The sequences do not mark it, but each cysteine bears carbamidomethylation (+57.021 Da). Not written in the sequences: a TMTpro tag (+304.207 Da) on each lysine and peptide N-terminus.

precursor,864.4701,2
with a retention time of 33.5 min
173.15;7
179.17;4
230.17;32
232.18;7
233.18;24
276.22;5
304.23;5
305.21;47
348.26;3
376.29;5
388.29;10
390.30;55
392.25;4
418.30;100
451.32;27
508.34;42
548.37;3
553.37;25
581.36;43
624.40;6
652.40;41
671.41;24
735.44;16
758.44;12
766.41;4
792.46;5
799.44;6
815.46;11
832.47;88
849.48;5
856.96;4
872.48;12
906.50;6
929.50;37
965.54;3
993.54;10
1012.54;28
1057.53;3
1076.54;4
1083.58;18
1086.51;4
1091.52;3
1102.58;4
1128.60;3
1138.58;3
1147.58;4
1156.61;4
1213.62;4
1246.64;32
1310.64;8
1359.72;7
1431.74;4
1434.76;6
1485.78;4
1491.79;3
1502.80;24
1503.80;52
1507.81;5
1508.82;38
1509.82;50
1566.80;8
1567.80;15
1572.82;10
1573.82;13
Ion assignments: y1 +K at 451.32, y2 +G at 508.34, y3 +Y at 671.41, y4 +S at 758.44, y5 +G at 815.46, y6 +G at 872.48, y7 +G at 929.50, y8 +M[Oxidation] at 1076.54, y9 +A at 1147.58, y10 +Y at 1310.64, b1 +I at 418.30, b2 +Y at 581.36, b3 +A at 652.40, b4 +M[Oxidation] at 799.44, b8 at 1057.53, y8-CH4SO at 1012.54, y9-CH4SO at 1083.58, y10-CH4SO at 1246.64, b4-CH4SO at 735.44, b5-CH4SO at 792.46, b6-CH4SO at 849.48, b7-CH4SO at 906.50, b8-CH4SO at 993.54, b10-CH4SO at 1213.62, a1 at 390.30, a2 at 553.37, a3 at 624.40, prec-CH4SO++ at 832.47, cleaved tag at 305.21
Proposed sequence: IYAM[Oxidation]GGGSYGK
Assignment confidence: 99%
Other possibilities: n/a
Theoretical neutral mass: 1726.9209 Da
Precursor error: +2.7 ppm
From protein: Gigaxonin (GAN, Q9H2C0)
Taxon: Homo sapiens
Order not fixed by the main ion series: none

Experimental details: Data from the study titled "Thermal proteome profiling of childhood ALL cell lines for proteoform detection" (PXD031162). The sample derives from Homo sapiens. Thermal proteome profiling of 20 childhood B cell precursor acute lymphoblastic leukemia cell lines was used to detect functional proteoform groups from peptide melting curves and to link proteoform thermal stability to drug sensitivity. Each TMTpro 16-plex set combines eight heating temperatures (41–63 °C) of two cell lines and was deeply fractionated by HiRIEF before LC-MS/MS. Recorded for this sample: material: cells; health: childhood B cell precursor acute lymphoblastic leukemia; extract: soluble protein after heat treatment; fraction: 56. Proteolysis: trypsin. For these measurements the instrument was Q Exactive HF and fragmentation was done by HCD.